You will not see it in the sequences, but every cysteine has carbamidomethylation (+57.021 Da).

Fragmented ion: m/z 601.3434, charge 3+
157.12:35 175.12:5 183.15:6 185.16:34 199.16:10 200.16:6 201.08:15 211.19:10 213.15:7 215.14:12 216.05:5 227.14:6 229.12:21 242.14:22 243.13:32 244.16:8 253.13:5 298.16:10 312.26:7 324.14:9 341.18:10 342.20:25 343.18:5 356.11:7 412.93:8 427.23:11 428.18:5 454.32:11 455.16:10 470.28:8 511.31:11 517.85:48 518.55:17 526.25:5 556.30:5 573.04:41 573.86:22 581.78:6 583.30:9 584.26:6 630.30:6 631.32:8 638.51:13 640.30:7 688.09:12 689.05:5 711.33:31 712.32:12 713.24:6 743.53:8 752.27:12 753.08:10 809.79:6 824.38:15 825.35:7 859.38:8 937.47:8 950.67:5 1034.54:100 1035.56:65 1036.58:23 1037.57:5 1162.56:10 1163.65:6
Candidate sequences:
  ALIEVLQ(+0.98)PLIAEHQAR | 0.50
  ALIEVLQPLIAEHQAR at M+1 | 0.40
Either deamidation, or the instrument picked a heavier isotope.
Organism: Homo sapiens | Precursor neutral mass: 1801.008 Da
Annotated peaks (first sequence): 1034.54 y9 | 1035.56 y9 iso1 | 517.85 y9++ | 573.04 b11-H2O++ | 157.12 a2 or y1-H2O | 185.16 b2 | 711.33 y6 | 229.12 y2-NH3 | 824.38 y7 | 712.32 y6 iso1 | 427.23 b4 | 511.31 y4 | 298.16 b3 | 1162.56 b11 | 412.93 y7++ | 937.47 y8 | 640.30 y5 | 825.35 y7 iso1 | 175.12 y1 | 526.25 b5

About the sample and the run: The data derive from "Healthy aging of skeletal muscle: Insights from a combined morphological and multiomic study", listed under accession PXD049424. The specimen is from Homo sapiens. Sample conditions: material: skeletal muscle biopsy; clinical group: healthy (no neuromuscular disorder); extract: whole tissue protein lysate, tryptic digest. Digestion enzyme: trypsin. The instrument was Orbitrap Fusion Lumos, and the fragmentation method was HCD. The fragment scans are low resolution (about ±0.5 m/z).